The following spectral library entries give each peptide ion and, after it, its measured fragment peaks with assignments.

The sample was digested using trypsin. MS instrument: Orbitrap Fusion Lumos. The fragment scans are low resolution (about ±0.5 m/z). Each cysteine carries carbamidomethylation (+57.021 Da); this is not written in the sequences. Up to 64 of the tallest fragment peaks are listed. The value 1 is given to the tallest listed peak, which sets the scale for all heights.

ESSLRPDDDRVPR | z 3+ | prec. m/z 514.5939
mass:102.1 | intensity:0.03 | label:a1;
mass:112.1 | intensity:0.02;
mass:126.1 | intensity:0.02;
mass:136.1 | intensity:0.01;
mass:171.1 | intensity:0.02;
mass:175.1 | intensity:0.03 | label:y1;
mass:189.1 | intensity:0.01;
mass:199.1 | intensity:0.01;
mass:244.1 | intensity:0.02;
mass:250.2 | intensity:0.02;
mass:253.1 | intensity:0.01;
mass:255.3 | intensity:0.05;
mass:264.2 | intensity:0.23 | label:y4²⁺;
mass:272.2 | intensity:0.05 | label:y2;
mass:286.1 | intensity:0.01;
mass:313.1 | intensity:0.05;
mass:321.7 | intensity:1.00 | label:y5²⁺;
mass:328.1 | intensity:0.01;
mass:371.2 | intensity:0.07 | label:y3;
mass:379.2 | intensity:0.14 | label:y6²⁺;
mass:379.9 | intensity:0.02;
mass:413.4 | intensity:0.01;
mass:436.8 | intensity:0.02;
mass:458.3 | intensity:0.01;
mass:471.6 | intensity:0.07 | label:y12³⁺;
mass:485.3 | intensity:0.09 | label:y8²⁺;
mass:494.7 | intensity:0.01;
mass:502.8 | intensity:0.01;
mass:508.7 | intensity:0.18;
mass:510.2 | intensity:0.02;
mass:546.3 | intensity:0.02;
mass:555.1 | intensity:0.05;
mass:569.1 | intensity:0.01;
mass:573.3 | intensity:0.03 | label:b5;
mass:577.3 | intensity:0.01;
mass:586.2 | intensity:0.02;
mass:611.5 | intensity:0.04;
mass:625.3 | intensity:0.01;
mass:633.4 | intensity:0.01;
mass:645.8 | intensity:0.01;
mass:654.8 | intensity:0.06;
mass:676.9 | intensity:0.02;
mass:684.3 | intensity:0.01;
mass:689.0 | intensity:0.01;
mass:693.6 | intensity:0.01;
mass:698.3 | intensity:0.03;
mass:751.3 | intensity:0.02;
mass:762.7 | intensity:0.01;
mass:767.3 | intensity:0.02;
mass:771.3 | intensity:0.03;
mass:785.4 | intensity:0.08 | label:b7;
mass:828.4 | intensity:0.03;
mass:882.4 | intensity:0.04 | label:b8-H2O;
mass:883.3 | intensity:0.01 | label:b8-H2O isotope;
mass:900.3 | intensity:0.24 | label:b8;
mass:901.3 | intensity:0.03 | label:b8 isotope
Posterior probability: 99%